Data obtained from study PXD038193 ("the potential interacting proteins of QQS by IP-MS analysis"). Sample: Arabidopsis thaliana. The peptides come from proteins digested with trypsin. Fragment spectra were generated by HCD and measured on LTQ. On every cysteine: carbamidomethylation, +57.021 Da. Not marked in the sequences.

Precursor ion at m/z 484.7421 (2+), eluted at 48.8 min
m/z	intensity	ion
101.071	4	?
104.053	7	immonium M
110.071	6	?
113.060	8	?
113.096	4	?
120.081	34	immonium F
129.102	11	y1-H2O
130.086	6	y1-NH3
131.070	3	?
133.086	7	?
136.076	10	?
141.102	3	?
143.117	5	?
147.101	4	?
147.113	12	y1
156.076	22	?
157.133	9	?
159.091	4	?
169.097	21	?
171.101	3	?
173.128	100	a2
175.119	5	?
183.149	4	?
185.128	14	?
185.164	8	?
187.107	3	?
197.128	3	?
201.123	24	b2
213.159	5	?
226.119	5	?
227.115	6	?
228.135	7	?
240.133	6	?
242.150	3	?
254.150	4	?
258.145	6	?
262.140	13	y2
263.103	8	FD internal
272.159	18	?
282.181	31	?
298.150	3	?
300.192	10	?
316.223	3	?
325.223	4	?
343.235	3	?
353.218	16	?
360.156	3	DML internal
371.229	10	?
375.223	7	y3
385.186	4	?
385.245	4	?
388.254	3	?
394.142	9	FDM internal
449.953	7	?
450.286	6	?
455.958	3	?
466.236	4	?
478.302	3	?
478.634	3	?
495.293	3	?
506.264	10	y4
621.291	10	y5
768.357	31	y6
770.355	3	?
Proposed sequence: SLFDMLDK
Match confidence: very strong, 99%
PTMs: none
Theoretical neutral mass: 967.4685 Da
Mass error: +1.2 ppm
Intensity explained: 46%
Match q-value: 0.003
Order taken from the database: S1-L2